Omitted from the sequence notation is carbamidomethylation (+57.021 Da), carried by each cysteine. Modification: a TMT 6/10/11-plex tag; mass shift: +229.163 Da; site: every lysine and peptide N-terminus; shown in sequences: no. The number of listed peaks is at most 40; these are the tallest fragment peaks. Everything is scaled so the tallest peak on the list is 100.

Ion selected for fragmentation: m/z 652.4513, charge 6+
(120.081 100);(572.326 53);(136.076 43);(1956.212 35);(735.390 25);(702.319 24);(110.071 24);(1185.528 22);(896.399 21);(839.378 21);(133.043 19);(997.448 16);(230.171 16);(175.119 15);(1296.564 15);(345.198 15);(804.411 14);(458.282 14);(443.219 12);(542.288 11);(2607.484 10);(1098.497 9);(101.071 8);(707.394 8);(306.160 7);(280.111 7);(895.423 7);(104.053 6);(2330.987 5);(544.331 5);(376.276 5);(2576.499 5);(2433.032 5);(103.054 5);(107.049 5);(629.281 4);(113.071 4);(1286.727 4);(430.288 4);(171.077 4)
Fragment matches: 175.12 is y1 +R; 306.16 is y2 +M; 443.22 is y3 +H; 542.29 is y4 +V; 702.32 is y5 +C; 839.38 is y6 +H; 896.40 is y7 +G; 997.45 is y8 +T; 1098.50 is y9 +T; 1185.53 is y10 +S; 345.20 is b1 +D; 458.28 is b2 +L; 572.33 is b3 +N; 735.39 is b4 +Y; 895.42 is b5 +C; 1296.56 is y11-NH3; 2330.99 is b19-H2O; 2433.03 is b20-NH3; 430.29 is a2; 544.33 is a3; 707.39 is a4; 101.07 is imm Q; 104.05 is imm M; 110.07 is imm H; 120.08 is imm F; 133.04 is imm C(cam); 136.08 is imm Y; 230.17 is cleaved tag
Interpretation: DLNYCFSGMSDHRYGDGGSTFQSTTGHCVHMR 90%
Modified residues: only the fixed ones; Monoisotopic mass: 3908.6715 Da; Explained intensity: 84%; Cleavages seen: 15 of 31; Source protein: Heterogeneous nuclear ribonucleoprotein H (HNRNPH1, P31943); Organism: Homo sapiens; Order not shown by the fragments: F6-Q22

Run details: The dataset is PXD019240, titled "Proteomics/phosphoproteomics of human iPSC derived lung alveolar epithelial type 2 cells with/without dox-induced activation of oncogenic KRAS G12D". The sample was taken from Homo sapiens. Experimental condition: strain: iPSC line with NKX2-1 GFP and SFTPC tdTomato reporters; material: iPSC-derived alveolar epithelial type 2 cells; genotype: doxycycline-inducible KRAS G12D in AAVS1; extract: whole proteome; tmt mix: doxycycline vs vehicle. The digest was prepared with trypsin. The data come from Q Exactive HF-X. Where isotope peaks gave a fragment's charge, it was converted to its singly charged m/z.